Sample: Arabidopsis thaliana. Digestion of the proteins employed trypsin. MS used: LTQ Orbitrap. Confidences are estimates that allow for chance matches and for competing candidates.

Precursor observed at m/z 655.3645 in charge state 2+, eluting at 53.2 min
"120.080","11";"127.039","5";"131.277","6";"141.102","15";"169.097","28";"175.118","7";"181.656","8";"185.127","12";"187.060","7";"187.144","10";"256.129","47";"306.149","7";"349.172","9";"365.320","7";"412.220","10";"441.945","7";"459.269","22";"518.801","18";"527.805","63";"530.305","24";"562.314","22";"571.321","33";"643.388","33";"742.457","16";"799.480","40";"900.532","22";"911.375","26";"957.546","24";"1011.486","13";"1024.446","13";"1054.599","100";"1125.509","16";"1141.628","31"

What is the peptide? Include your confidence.
PASPGTGVIAGGAVR
Match probability: 99%

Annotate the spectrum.
175.118 = y(1); 459.269 = y(5); 530.305 = y(6); 643.388 = y(7); 742.457 = y(8); 799.480 = y(9); 900.532 = y(10); 957.546 = y(11); 1054.599 = y(12); 527.805 = y(12)++; 1141.628 = y(13); 571.321 = y(13)++; 169.097 = b(2); 256.129 = b(3); 518.801 = y(12)-H2O++; 562.314 = y(13)-H2O++; 141.102 = a(2); 185.127 = int(IA); 412.220 = int(PGTGV)